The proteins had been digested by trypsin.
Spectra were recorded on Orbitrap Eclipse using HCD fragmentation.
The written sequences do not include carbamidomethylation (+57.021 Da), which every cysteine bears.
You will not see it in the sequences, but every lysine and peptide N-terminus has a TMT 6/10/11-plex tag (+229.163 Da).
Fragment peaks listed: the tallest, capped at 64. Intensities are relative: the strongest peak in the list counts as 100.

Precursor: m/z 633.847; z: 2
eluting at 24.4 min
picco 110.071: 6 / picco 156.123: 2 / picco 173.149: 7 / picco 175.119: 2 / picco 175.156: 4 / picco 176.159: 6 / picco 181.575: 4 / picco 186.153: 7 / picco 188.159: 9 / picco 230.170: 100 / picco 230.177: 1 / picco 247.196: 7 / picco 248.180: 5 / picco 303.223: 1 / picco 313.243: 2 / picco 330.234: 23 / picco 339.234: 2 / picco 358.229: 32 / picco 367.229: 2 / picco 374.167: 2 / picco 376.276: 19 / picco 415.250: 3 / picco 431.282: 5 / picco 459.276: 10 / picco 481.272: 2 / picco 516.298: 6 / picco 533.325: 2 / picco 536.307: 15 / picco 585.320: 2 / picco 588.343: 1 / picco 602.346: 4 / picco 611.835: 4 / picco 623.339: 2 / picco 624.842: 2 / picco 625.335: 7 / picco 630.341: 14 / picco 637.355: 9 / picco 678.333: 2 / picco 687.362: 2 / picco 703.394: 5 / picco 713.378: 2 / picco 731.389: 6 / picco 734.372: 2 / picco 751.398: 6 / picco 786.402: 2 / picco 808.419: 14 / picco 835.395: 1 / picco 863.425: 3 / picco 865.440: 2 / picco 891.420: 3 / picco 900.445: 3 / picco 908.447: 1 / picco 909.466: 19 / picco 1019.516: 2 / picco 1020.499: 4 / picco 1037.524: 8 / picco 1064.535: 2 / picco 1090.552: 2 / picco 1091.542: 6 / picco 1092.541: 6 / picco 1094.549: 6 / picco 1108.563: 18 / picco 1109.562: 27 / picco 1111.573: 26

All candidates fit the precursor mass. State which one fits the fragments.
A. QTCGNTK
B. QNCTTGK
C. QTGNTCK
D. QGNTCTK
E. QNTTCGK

Chosen: C (QTGNTCK).

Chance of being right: 0.99
Peak assignments: 230.170 [cleaved tag]; 330.234 [a1]; 358.229 [b1]; 374.167 [internal TGNT]; 376.276 [y1]; 431.282 [a2]; 459.276 [b2]; 516.298 [b3]; 536.307 [y2]; 602.346 [a4]; 624.842 [precursor-H2O++]; 625.335 [precursor-NH3++]; 630.341 [b4]; 637.355 [y3]; 703.394 [a5]; 713.378 [b5-H2O]; 731.389 [b5]; 734.372 [y4-NH3]; 751.398 [y4]; 808.419 [y5]; 863.425 [a6]; 891.420 [b6]; 909.466 [y6]